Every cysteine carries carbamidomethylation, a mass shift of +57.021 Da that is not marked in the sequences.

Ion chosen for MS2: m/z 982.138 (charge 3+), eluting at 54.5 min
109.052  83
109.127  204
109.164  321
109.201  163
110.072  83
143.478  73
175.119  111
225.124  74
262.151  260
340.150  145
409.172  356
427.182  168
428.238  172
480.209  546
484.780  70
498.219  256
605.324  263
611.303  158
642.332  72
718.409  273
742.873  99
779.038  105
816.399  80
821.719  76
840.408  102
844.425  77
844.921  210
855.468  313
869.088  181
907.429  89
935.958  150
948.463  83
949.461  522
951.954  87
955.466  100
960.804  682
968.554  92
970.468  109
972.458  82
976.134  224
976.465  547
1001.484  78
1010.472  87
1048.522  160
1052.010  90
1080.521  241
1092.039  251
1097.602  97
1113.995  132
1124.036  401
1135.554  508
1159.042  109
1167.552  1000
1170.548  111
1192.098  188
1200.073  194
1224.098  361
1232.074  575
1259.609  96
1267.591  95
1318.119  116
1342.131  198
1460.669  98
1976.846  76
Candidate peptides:
  [-17.0265]-QIDSALSSGTVM[+15.9949]RDSNGEEIHLTLESR (prob. 99%)
PTMs: cyclisation to pyroglutamate on the N-terminus and oxidation on M12 | Elemental formula: C120H198N36O48S | Theoretical neutral mass: 2943.3880 Da | Cleavages seen: 19 of 26 | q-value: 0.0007 | Source protein: Condensin complex subunit dpy-26 (dpy-26, G5EGE9) | Location: 121-147
Identified fragments: 175.119: y1, 262.151: y2, 605.324: y5, 718.409: y6, 855.468: y7, 428.238: y7 2+, 968.554: y8, 484.780: y8 2+, 1097.602: y9, 642.332: y11 2+, 742.873: y13 2+, 951.954: y16 2+, 1001.484: y17 2+, 1052.010: y18 2+, 1080.521: y19 2+, 1124.036: y20 2+, 1167.552: y21 2+, 1224.098: y22 2+, 1259.609: y23 2+, 869.088: y24 3+, 907.429: y25 3+, 225.124: b2, 340.150: b3, 427.182: b4, 498.219: b5, 611.303: b6, 1460.669: b14, 1976.846: b19, 1113.995: b21 2+, 1170.548: b22 2+, 1342.131: b25 2+, 1048.522: y19-CH4SO 2+, 1092.039: y20-CH4SO 2+, 1135.554: y21-CH4SO 2+, 1159.042: y21-NH3 2+, 1192.098: y22-CH4SO 2+, 409.172: b4-H2O, 480.209: b5-H2O, 960.804: parent-CH4SO 3+, 976.134: parent-H2O 3+, 976.465: parent-NH3 3+, 110.072: immonium H

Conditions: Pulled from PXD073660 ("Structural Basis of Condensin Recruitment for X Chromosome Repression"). The sample was prepared from Caenorhabditis elegans. Recombinant proteins cross-linked with 0.5 mM BS3, cross-linked bands excised from SDS-PAGE, in-gel trypsin digest; Vanquish Neo with 50 cm µPAC Neo column, 60 min gradient; Orbitrap Ascend DDA, stepped HCD. Protease: trypsin. MS used: Orbitrap Ascend.